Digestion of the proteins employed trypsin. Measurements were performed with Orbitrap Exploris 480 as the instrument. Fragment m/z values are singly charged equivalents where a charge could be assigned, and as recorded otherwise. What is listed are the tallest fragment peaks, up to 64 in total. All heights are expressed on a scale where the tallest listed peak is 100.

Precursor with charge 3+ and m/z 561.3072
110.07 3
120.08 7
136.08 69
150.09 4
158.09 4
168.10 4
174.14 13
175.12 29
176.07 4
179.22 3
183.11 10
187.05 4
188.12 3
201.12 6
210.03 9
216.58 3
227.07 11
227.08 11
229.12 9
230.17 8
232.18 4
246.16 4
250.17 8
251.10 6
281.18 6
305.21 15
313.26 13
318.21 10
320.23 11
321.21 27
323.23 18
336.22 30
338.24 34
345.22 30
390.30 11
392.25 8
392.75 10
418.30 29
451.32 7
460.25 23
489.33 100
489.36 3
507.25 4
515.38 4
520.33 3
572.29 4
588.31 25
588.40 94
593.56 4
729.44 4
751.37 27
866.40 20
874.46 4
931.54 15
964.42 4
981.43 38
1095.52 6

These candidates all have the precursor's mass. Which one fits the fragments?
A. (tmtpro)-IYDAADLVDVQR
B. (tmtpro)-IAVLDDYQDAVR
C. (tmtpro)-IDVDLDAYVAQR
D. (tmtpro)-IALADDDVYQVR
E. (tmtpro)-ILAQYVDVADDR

Answer B: (tmtpro)-IAVLDDYQDAVR. Looking at matched b and y ions, we get 2 for A, 11 for B, 2 for C, 3 for D and 2 for E.

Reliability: very strong
Assignments:
136.08	imm. Y
158.09	y1-NH3
175.12	y1
201.12	int. LD-CO
229.12	int. LD
305.21	tag ion
345.22	y3
390.30	a1
418.30	b1
460.25	y4
489.33	b2
588.31	y5
588.40	b3
751.37	y6
866.40	y7
931.54	b6
981.43	y8